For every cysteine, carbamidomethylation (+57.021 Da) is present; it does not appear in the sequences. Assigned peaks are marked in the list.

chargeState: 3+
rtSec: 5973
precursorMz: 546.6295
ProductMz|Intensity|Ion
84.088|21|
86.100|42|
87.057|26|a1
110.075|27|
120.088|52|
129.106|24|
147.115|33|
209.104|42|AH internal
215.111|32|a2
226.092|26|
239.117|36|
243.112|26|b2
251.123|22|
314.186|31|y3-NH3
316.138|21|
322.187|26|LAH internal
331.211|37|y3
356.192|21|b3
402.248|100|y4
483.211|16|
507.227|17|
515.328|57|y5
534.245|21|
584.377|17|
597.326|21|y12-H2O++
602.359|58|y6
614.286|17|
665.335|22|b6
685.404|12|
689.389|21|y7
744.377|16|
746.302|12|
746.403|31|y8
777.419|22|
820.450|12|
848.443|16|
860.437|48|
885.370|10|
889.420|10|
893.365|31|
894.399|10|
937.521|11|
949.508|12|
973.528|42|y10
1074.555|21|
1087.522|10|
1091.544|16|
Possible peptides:
1) NQLAHTLNGSSLAVGR	99%
Chemical formula: C68H116N24O23
Calculated mass: 1636.8645 Da
Precursor error: +1.3 ppm
Backbone bonds with an ion: 9 of 15
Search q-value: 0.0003
From protein: Serine--tRNA ligase (serS, P56458)
Organism: Helicobacter pylori
Measured neutral mass: 1636.867 Da
Residues the ladder does not order: N1-Q2, A4-T6, L7-N8, V14-R16

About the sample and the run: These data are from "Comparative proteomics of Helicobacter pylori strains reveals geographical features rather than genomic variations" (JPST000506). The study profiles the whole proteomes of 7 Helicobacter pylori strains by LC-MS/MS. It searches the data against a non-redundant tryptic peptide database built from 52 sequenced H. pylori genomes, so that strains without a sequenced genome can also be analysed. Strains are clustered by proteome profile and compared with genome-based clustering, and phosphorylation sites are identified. Conditions of this sample: organism: Helicobacter pylori. The sample was digested using trypsin.